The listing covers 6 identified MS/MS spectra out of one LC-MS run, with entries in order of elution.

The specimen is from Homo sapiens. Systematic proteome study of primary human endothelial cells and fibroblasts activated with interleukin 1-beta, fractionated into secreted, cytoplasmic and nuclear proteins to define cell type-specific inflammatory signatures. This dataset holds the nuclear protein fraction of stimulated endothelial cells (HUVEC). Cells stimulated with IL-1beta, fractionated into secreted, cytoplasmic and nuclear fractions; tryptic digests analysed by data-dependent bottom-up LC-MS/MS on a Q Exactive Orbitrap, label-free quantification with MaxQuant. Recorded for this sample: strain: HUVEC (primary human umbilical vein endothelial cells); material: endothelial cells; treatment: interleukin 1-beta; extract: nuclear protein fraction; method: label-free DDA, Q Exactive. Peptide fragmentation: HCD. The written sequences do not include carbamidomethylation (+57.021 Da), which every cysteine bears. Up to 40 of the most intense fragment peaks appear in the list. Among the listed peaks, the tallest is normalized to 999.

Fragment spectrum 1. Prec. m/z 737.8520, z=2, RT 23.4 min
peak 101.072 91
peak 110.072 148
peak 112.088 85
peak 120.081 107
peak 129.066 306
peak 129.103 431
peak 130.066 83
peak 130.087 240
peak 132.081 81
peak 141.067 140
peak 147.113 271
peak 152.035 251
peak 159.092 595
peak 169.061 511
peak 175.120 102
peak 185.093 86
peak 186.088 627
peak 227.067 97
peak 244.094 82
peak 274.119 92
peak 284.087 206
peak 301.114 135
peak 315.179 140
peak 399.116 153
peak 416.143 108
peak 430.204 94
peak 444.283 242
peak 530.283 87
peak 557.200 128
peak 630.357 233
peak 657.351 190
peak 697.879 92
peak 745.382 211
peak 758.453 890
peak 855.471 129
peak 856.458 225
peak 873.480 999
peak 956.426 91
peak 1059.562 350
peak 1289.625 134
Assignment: GQDDWN[Deamidated]GTRPSLK [0.99]
Mods: deamidation on N6 | Bonds covered: 7 of 12 | From protein: KH domain-containing, RNA-binding, signal transduction-associated protein 1 (KHDRBS1, Q07666) | Measured neutral mass: 1473.689 Da
What each peak is:
| m/z | ion |
|---|---|
| 101.072 | immonium Q |
| 112.088 | immonium R-NH3 |
| 129.103 | y1-H2O |
| 130.087 | y1-NH3 |
| 147.113 | y1 |
| 159.092 | immonium W |
| 169.061 | b2-NH3 |
| 185.093 | internal-PS |
| 186.088 | b2 |
| 244.094 | internal-QD |
| 284.087 | b3-NH3 |
| 301.114 | b3 |
| 315.179 | internal-GTR |
| 399.116 | b4-NH3 |
| 416.143 | b4 |
| 430.204 | internal-N[Deamidated]GTR |
| 444.283 | y4 |
| 530.283 | y9^2 |
| 758.453 | y7 |
| 855.471 | y8-H2O |
| 856.458 | y8-NH3 |
| 873.480 | y8 |
| 1059.562 | y9 |
| 1289.625 | y11 |

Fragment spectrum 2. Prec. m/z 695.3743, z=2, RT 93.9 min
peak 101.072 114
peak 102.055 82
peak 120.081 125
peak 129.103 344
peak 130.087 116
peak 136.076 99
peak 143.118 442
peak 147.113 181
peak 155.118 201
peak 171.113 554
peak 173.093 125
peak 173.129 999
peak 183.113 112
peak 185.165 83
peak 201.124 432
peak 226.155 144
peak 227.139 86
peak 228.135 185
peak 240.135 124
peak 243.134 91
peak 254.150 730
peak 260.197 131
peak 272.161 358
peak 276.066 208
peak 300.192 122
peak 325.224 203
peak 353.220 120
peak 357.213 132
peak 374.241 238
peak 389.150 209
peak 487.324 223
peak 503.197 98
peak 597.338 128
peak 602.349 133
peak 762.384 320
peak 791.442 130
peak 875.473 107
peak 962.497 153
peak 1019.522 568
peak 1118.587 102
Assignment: VATVGSICDLNLK [0.99]
Mods: only the fixed ones | Bonds covered: 11 of 12 | From protein: Filamin-B (FLNB, O75369) | Measured neutral mass: 1388.734 Da
What each peak is:
| m/z | ion |
|---|---|
| 129.103 | y1-H2O |
| 130.087 | y1-NH3 |
| 143.118 | a2 |
| 147.113 | y1 |
| 171.113 | b2 |
| 173.093 | internal-AT |
| 173.129 | internal-TV-CO |
| 183.113 | internal-TV-H2O |
| 201.124 | internal-TV |
| 228.135 | internal-LN |
| 254.150 | b3-H2O |
| 260.197 | y2 |
| 272.161 | b3 |
| 276.066 | internal-CD |
| 353.220 | b4-H2O |
| 357.213 | y3-NH3 |
| 374.241 | y3 |
| 389.150 | internal-ICD |
| 487.324 | y4 |
| 503.197 | internal-CDLN |
| 602.349 | y5 |
| 762.384 | y6 |
| 875.473 | y7 |
| 962.497 | y8 |
| 1019.522 | y9 |
| 1118.587 | y10 |

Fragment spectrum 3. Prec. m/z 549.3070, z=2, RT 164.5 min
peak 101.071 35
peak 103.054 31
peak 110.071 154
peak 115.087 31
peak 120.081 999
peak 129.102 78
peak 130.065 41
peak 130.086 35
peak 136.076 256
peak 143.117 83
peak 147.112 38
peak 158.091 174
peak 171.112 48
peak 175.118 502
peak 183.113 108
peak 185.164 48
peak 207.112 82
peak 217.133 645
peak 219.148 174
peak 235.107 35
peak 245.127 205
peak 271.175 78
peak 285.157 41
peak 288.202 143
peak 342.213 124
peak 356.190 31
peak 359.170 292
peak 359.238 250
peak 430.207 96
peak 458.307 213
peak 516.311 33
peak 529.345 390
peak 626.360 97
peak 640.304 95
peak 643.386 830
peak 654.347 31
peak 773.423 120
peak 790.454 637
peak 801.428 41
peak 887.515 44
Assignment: [Gln->pyro-Glu]-QVPFNAVALR [0.99]
Mods: cyclisation to pyroglutamate on the N-terminus | Bonds covered: 8 of 9 | From protein: Polynucleotide 5'-hydroxyl-kinase NOL9 (NOL9, Q5SY16) | Measured neutral mass: 1096.599 Da
What each peak is:
| m/z | ion |
|---|---|
| 101.071 | immonium Q |
| 120.081 | immonium F |
| 143.117 | internal-AV-CO |
| 158.091 | y1-NH3 |
| 171.112 | internal-AV |
| 175.118 | y1 |
| 183.113 | a2 |
| 217.133 | internal-PF-CO |
| 245.127 | internal-PF |
| 271.175 | y2-NH3 |
| 285.157 | internal-NAV |
| 288.202 | y2 |
| 342.213 | y3-NH3 |
| 356.190 | internal-NAVA |
| 359.170 | internal-PFN |
| 359.238 | y3 |
| 430.207 | internal-PFNA |
| 458.307 | y4 |
| 529.345 | y5 |
| 626.360 | y6-NH3 |
| 640.304 | b6 |
| 643.386 | y6 |
| 773.423 | y7-NH3 |
| 790.454 | y7 |
| 887.515 | y8 |

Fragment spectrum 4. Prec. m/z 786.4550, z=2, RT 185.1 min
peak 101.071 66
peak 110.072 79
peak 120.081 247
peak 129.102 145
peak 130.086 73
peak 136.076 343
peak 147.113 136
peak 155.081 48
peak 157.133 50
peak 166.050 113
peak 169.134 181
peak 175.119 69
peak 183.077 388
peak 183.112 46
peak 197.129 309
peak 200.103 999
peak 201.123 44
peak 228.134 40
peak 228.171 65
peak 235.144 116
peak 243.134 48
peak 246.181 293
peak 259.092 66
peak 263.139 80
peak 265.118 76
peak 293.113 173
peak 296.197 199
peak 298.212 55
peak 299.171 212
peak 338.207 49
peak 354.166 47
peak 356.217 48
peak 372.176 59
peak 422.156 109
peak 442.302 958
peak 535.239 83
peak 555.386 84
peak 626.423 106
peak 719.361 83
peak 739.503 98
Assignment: AQVYEELLAIPVVK [0.99]
Mods: none | Bonds covered: 8 of 13 | From protein: Bifunctional glutamate/proline--tRNA ligase (EPRS1, P07814) | Measured neutral mass: 1570.895 Da
What each peak is:
| m/z | ion |
|---|---|
| 101.071 | immonium Q |
| 129.102 | y1-H2O |
| 130.086 | y1-NH3 |
| 136.076 | immonium Y |
| 147.113 | y1 |
| 169.134 | internal-PV-CO |
| 183.077 | b2-NH3 |
| 197.129 | internal-PV |
| 200.103 | b2 |
| 228.134 | internal-QV |
| 228.171 | y2-H2O |
| 235.144 | internal-VY-CO |
| 243.134 | internal-EL |
| 246.181 | y2 |
| 259.092 | internal-EE |
| 263.139 | internal-VY |
| 265.118 | internal-YE-CO |
| 293.113 | internal-YE |
| 296.197 | internal-PVV |
| 298.212 | internal-LLA |
| 299.171 | b3 |
| 338.207 | internal-ELL-H2O |
| 354.166 | internal-EEL-H2O |
| 356.217 | internal-ELL |
| 372.176 | internal-EEL |
| 422.156 | internal-YEE |
| 442.302 | y4 |
| 535.239 | internal-YEEL |
| 555.386 | y5 |
| 626.423 | y6 |
| 739.503 | y7 |

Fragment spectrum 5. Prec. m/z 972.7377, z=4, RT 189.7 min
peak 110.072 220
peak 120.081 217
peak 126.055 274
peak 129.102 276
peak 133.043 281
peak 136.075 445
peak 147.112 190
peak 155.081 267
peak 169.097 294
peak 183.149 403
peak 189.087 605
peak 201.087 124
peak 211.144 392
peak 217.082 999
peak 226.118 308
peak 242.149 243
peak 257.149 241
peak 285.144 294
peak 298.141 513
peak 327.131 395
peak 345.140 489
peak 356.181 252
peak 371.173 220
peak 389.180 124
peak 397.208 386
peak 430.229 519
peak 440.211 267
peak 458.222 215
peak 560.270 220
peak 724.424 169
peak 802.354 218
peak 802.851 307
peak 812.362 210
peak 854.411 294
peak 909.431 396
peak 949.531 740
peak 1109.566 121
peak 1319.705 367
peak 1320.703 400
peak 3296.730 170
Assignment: SEAGLPAEVYIQDHGDGTHTITYIPLCPGAYTVTIK [0.90]
Mods: only the fixed ones | Bonds covered: 9 of 35 | From protein: Filamin-A (FLNA, P21333) | Measured neutral mass: 3886.922 Da
What each peak is:
| m/z | ion |
|---|---|
| 110.072 | immonium H |
| 129.102 | y1-H2O |
| 133.043 | immonium C(cam) |
| 136.075 | immonium Y |
| 147.112 | y1 |
| 155.081 | internal-PG |
| 169.097 | internal-PA |
| 183.149 | internal-LP-CO |
| 189.087 | a2 |
| 201.087 | internal-EA |
| 211.144 | internal-LP |
| 217.082 | b2 |
| 226.118 | internal-PGA |
| 242.149 | internal-IQ |
| 298.141 | internal-PAE |
| 327.131 | b4-H2O |
| 345.140 | b4 |
| 371.173 | internal-PLC |
| 389.180 | internal-PGAY |
| 397.208 | internal-PAEV |
| 430.229 | a5 |
| 440.211 | b5-H2O |
| 458.222 | b5 |
| 560.270 | internal-PAEVY |
| 724.424 | y6 |
| 854.411 | b9 |
| 949.531 | y9 |
| 1109.566 | y10 |
| 1319.705 | y12 |
| 1320.703 | y12+i |

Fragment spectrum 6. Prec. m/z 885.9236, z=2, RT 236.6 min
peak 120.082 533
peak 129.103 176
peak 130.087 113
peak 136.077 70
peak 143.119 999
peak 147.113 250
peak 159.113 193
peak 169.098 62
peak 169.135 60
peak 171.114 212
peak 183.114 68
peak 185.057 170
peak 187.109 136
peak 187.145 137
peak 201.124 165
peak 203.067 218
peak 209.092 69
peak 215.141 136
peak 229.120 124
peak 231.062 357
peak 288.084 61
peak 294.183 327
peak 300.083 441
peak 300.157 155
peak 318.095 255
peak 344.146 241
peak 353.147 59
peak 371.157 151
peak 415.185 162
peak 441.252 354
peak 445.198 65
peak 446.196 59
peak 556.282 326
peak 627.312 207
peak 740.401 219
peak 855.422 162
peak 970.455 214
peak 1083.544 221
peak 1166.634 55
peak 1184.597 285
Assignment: GLN[Deamidated]DSVTLDDLADFFK [0.95]
Mods: deamidation on N3 | Bonds covered: 11 of 15 | From protein: RNA-binding protein EWS (EWSR1, Q01844) | Measured neutral mass: 1769.833 Da
What each peak is:
| m/z | ion |
|---|---|
| 120.082 | immonium F |
| 129.103 | y1-H2O |
| 130.087 | y1-NH3 |
| 143.119 | a2 |
| 147.113 | y1 |
| 159.113 | internal-SV-CO |
| 169.098 | internal-SV-H2O |
| 171.114 | b2 |
| 183.114 | internal-VT-H2O |
| 185.057 | internal-DS-H2O |
| 187.109 | internal-SV |
| 187.145 | internal-TL-CO |
| 201.124 | internal-VT |
| 203.067 | internal-DS |
| 215.141 | internal-TL |
| 229.120 | internal-LN[Deamidated] |
| 231.062 | internal-N[Deamidated]D |
| 294.183 | y2 |
| 300.083 | internal-N[Deamidated]DS-H2O |
| 300.157 | internal-DLA |
| 318.095 | internal-N[Deamidated]DS |
| 344.146 | internal-LN[Deamidated]D |
| 415.185 | internal-DDLA |
| 441.252 | y3 |
| 445.198 | internal-TLDD |
| 556.282 | y4 |
| 627.312 | y5 |
| 740.401 | y6 |
| 855.422 | y7 |
| 970.455 | y8 |
| 1083.544 | y9 |
| 1184.597 | y10 |